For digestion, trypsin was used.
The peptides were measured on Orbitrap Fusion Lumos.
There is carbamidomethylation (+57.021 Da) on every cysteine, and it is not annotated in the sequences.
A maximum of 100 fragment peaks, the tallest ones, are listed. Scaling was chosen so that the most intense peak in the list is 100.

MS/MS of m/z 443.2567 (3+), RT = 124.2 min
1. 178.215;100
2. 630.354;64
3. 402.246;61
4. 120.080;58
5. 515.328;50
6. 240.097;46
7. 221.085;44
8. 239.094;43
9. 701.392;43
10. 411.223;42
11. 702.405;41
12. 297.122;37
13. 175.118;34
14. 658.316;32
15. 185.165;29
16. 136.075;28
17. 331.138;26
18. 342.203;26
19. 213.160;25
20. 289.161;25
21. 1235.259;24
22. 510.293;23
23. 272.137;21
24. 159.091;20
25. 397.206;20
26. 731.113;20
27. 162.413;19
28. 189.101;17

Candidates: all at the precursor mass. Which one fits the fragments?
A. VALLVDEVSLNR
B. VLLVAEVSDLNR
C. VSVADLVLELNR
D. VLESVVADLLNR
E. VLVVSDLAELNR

D.

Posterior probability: 99%
Explained peaks: y(1) (175.118); y(2) (289.161); y(3) (402.246); y(4) (515.328); y(5) (630.354); y(6) (701.392); b(2) (213.160); b(3) (342.203); y(2)-NH3 (272.137); b(4)-H2O (411.223); b(5)-H2O (510.293); a(2) (185.165)